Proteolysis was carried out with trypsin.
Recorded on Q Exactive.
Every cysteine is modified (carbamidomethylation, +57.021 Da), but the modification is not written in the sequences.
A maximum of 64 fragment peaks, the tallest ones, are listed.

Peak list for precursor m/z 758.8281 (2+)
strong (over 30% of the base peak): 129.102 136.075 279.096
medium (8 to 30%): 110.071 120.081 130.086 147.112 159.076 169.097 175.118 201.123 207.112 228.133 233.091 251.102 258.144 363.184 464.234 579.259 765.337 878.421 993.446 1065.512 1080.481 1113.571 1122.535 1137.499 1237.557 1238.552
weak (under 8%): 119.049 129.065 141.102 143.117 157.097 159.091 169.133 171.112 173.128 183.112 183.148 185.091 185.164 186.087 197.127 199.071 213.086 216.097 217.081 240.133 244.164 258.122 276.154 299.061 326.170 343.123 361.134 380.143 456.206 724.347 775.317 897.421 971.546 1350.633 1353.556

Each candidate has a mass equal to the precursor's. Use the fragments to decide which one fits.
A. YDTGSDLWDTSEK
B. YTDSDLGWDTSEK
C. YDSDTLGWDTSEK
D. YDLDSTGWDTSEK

YDTGSDLWDTSEK (A). b and y ions with a match: 13 for A, 9 for B, 9 for C and 9 for D.

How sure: 99%
Annotation: y1-H2O+ = 129.10 | y1-NH3+ = 130.09 | imm. Y = 136.08 | y1+ = 147.11 | internal TG = 159.08 | imm. W = 159.09 | internal DT-H2O = 199.07 | internal DT = 217.08 | a2+ = 251.10 | y2-H2O+ = 258.14 | y2+ = 276.15 | b2+ = 279.10 | internal DTGS = 361.13 | y3+ = 363.18 | b3+ = 380.14 | y4+ = 464.23 | y5+ = 579.26 | y6+ = 765.34 | y7+ = 878.42 | y8+ = 993.45 | y9+ = 1080.48 | y10+ = 1137.50 | y11+ = 1238.55